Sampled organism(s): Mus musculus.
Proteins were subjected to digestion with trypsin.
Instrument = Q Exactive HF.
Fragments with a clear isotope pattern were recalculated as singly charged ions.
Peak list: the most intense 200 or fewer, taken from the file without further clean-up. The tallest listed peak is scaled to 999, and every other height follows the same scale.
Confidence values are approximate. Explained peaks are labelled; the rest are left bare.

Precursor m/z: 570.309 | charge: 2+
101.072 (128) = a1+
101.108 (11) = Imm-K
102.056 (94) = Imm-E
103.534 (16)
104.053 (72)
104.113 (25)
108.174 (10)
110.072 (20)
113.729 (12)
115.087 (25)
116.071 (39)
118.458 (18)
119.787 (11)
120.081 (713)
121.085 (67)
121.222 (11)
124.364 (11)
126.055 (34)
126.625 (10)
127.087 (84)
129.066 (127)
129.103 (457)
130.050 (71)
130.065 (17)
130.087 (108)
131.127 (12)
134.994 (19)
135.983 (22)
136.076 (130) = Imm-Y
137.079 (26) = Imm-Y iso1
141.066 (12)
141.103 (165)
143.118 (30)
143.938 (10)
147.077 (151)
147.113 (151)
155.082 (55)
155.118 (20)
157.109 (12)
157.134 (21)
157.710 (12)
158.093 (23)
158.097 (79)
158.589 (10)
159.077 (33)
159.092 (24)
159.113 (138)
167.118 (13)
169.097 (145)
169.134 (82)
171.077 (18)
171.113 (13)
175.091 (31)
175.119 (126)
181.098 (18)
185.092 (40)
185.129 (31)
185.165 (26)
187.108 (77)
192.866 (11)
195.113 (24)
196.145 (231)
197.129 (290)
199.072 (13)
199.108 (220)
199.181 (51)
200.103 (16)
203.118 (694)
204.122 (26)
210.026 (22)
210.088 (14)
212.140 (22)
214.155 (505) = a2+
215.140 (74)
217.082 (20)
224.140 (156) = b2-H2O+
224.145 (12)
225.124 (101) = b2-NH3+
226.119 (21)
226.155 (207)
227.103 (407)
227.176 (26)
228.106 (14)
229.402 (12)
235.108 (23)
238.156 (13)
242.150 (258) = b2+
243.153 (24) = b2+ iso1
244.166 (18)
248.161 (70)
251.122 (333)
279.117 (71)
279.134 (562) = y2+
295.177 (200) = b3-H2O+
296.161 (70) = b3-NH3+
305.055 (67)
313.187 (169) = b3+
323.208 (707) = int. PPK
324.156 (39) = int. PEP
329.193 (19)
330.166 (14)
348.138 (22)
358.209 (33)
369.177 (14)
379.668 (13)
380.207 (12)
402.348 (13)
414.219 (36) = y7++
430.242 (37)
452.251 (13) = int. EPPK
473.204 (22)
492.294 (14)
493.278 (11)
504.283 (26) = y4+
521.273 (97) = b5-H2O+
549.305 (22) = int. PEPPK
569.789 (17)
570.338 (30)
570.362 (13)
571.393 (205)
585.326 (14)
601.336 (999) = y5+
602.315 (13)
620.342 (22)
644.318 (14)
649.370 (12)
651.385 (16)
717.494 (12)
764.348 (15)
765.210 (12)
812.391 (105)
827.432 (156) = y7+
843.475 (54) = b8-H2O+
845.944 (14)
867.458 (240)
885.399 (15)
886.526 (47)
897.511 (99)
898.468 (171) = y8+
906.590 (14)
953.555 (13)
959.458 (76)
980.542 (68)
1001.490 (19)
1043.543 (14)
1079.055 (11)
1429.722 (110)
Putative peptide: QIAPEPPKPY
Chance of being right: 0.99
PTMs: none; Chemical formula: C54H82N12O15; Intensity explained: 37%; Cleavages seen: 5 of 9; Protein match: Serine/arginine repetitive matrix protein 2 (Srrm2, Q8BTI8); Residues: 162-171; Neutral mass: 1138.603 Da; Specificity: one end was not made by the enzyme